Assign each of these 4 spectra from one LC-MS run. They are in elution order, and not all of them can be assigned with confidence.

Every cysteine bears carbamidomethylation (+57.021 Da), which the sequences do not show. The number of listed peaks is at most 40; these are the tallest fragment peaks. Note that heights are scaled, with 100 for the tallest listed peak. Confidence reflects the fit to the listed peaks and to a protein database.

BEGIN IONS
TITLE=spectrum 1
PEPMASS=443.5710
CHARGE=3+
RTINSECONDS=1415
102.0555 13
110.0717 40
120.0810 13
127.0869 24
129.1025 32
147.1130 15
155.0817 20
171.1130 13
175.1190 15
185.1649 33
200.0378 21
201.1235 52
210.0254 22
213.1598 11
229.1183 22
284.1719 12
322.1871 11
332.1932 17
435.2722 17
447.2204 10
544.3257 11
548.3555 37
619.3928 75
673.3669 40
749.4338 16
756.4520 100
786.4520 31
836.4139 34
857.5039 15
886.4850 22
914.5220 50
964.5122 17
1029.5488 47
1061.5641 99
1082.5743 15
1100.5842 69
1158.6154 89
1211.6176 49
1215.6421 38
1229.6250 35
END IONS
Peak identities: none made
Suggested sequence: unidentified
Part of the spectrum fits: LGPPKFELDGQK [z=3] - 147.1130: y1, 171.1130: b2, 332.1932: y3, 447.2204: y4, 836.4139: y7, 964.5122: y8, 1061.5641: y9, 1158.6154: y10, 1215.6421: y11

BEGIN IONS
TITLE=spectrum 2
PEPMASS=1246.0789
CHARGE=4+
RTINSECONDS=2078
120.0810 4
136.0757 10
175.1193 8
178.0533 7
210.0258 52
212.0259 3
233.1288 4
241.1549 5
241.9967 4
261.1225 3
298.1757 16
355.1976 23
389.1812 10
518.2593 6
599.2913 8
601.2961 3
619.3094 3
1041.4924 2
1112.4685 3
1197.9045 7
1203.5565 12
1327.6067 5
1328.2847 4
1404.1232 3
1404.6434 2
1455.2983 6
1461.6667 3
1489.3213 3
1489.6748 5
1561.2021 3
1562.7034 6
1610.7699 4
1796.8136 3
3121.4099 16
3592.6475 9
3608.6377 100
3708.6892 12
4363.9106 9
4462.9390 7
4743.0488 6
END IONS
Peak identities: none made
Suggested sequence: no peptide assigned

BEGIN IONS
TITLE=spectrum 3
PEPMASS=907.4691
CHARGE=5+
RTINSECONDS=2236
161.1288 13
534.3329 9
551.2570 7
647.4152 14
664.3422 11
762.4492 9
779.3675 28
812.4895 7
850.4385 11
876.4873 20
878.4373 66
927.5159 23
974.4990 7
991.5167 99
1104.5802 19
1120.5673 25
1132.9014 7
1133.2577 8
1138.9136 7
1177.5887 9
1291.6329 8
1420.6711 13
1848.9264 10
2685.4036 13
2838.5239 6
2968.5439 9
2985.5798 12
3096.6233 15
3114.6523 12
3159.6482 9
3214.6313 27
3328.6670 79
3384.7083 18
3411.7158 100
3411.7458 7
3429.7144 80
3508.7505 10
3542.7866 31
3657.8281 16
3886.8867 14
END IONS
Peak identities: none made
Suggested sequence: unknown

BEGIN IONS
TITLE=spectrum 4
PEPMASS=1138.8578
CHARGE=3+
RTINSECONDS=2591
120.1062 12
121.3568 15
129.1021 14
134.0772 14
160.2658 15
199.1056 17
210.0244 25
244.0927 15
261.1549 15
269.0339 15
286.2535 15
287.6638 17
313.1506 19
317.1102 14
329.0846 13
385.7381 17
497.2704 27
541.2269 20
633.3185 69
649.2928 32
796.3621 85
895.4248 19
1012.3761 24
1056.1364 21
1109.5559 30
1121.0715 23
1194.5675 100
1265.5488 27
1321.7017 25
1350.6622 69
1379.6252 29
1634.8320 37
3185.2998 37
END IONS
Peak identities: 261.1549: y2 +NK, 649.2928: y5 +DCI, 796.3621: y6 +F, 895.4248: y7 +V, 1194.5675: y10 +GEL, 1350.6622: y12 +GV, 1012.3761: b8, 129.1021: y1-H2O
Suggested sequence: FEAPECMFNPALVDQESVGVGELVFDCINK [low]

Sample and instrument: The sample under study is from Acanthamoeba castellanii str. Neff. Proteomic identification of cyst wall proteins of Acanthamoeba castellanii from purified mature cyst walls. Biological replicates were digested in solution or in gel with trypsin or chymotrypsin and analysed by LC-MS/MS to identify lectin families. The peptides come from proteins digested with trypsin.